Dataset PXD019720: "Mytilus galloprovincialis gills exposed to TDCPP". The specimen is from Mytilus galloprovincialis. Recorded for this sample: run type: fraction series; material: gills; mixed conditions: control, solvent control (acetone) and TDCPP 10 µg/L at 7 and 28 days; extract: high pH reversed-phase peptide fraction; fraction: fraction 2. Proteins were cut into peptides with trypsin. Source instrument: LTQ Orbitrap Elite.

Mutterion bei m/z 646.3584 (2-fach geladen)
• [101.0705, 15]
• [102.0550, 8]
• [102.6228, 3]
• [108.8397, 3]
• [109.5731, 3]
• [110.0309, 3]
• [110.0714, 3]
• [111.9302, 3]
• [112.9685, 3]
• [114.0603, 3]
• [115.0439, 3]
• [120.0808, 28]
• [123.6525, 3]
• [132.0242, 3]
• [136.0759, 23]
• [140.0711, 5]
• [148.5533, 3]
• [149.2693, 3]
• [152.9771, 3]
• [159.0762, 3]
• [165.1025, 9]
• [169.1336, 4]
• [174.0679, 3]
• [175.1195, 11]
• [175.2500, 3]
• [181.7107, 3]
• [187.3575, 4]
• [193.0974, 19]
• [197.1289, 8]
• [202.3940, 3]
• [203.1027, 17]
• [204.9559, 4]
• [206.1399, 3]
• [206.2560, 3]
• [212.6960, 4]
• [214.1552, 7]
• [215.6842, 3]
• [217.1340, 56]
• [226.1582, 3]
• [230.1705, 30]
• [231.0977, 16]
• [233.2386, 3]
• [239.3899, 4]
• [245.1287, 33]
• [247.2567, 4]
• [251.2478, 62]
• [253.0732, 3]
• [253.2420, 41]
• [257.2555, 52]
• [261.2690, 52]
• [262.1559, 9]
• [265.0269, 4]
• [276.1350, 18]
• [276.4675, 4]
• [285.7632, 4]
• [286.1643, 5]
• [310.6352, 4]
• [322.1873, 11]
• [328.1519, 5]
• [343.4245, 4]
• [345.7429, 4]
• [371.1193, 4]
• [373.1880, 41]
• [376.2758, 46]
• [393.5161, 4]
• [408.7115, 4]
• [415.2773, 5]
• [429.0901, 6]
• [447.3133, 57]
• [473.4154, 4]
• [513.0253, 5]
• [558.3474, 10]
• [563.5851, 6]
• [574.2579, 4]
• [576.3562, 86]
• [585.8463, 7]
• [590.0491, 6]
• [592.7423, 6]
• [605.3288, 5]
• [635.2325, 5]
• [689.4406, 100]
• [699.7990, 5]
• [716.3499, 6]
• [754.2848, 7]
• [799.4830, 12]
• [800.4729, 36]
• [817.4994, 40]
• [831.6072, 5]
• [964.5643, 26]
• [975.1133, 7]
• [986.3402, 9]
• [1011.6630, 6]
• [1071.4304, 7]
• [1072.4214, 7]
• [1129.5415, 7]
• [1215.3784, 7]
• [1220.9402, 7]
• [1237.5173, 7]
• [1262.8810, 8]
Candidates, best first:
1. TEPFQLEAK[TMT6plex] - confident
Modifications: a TMT 6/10/11-plex tag on K9 | Calculated monoisotopic mass: 1290.7023 Da | Precursor mass error: -0.0 ppm | Intensity explained: 45% | Bonds covered: 7 of 8 | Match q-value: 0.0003
Peak identities: 101.0705 -> immonium Q; 102.0550 -> immonium E; 120.0808 -> immonium F; 203.1027 -> a2; 230.1705 -> cleaved tag; 231.0977 -> b2; 328.1519 -> b3; 373.1880 -> internal-PFQ; 376.2758 -> y1; 447.3133 -> y2; 558.3474 -> y3-H2O; 576.3562 -> y3; 689.4406 -> y4; 799.4830 -> y5-H2O; 800.4729 -> y5-NH3; 817.4994 -> y5; 964.5643 -> y6